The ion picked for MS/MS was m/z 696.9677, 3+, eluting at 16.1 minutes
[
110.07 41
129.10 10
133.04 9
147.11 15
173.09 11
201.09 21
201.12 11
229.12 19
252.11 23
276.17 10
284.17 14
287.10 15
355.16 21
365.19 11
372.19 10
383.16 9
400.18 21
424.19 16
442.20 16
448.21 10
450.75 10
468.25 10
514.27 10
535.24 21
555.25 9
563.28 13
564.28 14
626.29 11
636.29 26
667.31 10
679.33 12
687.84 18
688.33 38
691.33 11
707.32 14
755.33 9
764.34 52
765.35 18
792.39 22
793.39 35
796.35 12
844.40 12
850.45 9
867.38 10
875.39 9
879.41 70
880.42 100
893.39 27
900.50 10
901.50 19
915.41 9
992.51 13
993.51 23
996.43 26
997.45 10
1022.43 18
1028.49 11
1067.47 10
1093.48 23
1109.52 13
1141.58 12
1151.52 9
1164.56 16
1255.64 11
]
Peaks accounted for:
147.11: y(1) +K
448.21: y(4) +DGE
535.24: y(5) +S
636.29: y(6) +T
707.32: y(7) +A
764.34: y(8) +G
893.39: y(9) +E
1022.43: y(10) +E
1093.48: y(11) +A
442.20: b(5)
667.31: b(7) +PQ
796.35: b(8) +E
867.38: b(9) +A
996.43: b(10) +E
1067.47: b(11) +A
129.10: y(1)-H2O
875.39: y(9)-H2O
424.19: b(5)-H2O
355.16: internal PQE
Top hit: GPSEAPQEAEAEEGATSDGEK (confident)
Molecular formula: C83H129N23O40
Precursor error: +2.2 ppm
Organism: Mus musculus
Neutral mass: 2087.881 Da
Residues whose order the peaks leave open: G1-A5, P6-Q7, D18-E20
Another precursor seems to contribute: LDGNLSTQTGETR, charge 2, m/z 696.34; its peaks: b(2) 229.12, y(2) 276.17, b(4) 400.18, y(5) 563.28, y(7) 792.39, y(9) 992.51

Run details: Organism of origin: Mus musculus. Experimental condition: material: primary myoblasts; genotype: floxed control (Tnf flox); time: 2 days differentiation; extract: cytoplasmic protein fraction. Protein digestion was performed with trypsin. Measured on Orbitrap Exploris 480 (HCD).